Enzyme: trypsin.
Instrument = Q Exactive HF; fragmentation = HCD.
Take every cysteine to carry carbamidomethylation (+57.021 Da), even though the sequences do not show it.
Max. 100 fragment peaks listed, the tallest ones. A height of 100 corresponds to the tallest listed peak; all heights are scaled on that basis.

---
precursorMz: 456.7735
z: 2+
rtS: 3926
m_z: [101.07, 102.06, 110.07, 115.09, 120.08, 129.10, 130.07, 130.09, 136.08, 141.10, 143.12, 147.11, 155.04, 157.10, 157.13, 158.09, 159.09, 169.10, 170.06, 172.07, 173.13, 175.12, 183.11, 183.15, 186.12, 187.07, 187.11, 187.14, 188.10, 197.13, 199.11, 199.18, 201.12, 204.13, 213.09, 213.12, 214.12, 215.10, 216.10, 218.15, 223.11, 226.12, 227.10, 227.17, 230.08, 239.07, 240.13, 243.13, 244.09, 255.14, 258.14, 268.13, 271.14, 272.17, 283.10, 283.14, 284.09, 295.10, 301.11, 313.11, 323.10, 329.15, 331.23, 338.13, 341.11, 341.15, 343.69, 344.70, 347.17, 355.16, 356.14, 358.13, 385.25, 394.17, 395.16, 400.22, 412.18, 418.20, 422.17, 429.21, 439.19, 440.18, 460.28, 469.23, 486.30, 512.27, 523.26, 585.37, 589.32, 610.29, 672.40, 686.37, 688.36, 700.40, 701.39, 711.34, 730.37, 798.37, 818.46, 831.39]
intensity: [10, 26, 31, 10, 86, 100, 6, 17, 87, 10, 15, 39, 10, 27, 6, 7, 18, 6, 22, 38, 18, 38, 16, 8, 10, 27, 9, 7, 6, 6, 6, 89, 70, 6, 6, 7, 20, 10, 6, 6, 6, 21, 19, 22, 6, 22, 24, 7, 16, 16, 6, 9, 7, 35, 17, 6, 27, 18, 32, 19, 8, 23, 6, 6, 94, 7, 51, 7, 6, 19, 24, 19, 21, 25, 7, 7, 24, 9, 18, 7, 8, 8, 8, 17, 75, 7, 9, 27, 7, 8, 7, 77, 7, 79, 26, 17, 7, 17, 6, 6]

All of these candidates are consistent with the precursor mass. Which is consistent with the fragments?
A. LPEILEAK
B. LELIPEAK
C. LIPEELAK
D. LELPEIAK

Which one? C, LIPEELAK. b and y ions matched: 3 for A, 3 for B, 8 for C and 5 for D.

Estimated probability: 0.99
Assigned peaks:
- 147.11: y1
- 218.15: y2
- 331.23: y3
- 460.28: y4
- 589.32: y5
- 686.37: y6
- 343.69: y6++
- 227.17: b2
- 129.10: y1-H2O
- 130.09: y1-NH3
- 201.12: y2-NH3
- 199.18: a2
- 102.06: imm(E)